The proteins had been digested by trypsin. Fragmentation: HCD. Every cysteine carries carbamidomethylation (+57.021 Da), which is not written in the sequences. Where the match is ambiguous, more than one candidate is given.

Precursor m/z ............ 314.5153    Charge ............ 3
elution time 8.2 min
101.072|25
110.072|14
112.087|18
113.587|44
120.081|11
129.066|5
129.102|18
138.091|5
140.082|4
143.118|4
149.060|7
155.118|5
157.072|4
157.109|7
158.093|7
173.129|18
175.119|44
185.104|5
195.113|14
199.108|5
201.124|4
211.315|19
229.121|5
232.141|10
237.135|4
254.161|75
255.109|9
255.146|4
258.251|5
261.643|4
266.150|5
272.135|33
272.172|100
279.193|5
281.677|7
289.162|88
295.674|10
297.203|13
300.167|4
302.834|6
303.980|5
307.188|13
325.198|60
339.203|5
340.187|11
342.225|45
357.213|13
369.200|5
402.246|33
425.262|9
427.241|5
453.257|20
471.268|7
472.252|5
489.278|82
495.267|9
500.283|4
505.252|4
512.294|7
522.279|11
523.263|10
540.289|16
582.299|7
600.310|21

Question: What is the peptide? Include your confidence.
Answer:
  RPAQSINR [99%]

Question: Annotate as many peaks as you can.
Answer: Imm-Q (101.07), Imm-R-NH3 (112.09), y1-H2O (157.11), y1-NH3 (158.09), SI-CO internal (173.13), y1 (175.12), SI internal (201.12), b2-NH3 (237.14), b2 (254.16), b5-H2O^2 (261.64), y2-NH3 (272.14), y2 (289.16), a3 (297.20), y5-H2O^2 (300.17), b3-H2O (307.19), b3 (325.20), y3 (402.25), a4 (425.26), b4 (453.26), y4-H2O (471.27), y4-NH3 (472.25), y4 (489.28), a5 (512.29), b5-H2O (522.28), b5-NH3 (523.26), b5 (540.29), y5-NH3 (600.31)

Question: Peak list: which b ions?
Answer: b2, b3, b4 and b5.

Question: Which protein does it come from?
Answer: THO complex subunit 4 (Alyref, O08583), residues 189 to 196.

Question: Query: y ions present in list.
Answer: y1, y2, y3 and y4.

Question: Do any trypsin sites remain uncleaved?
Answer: No site was missed.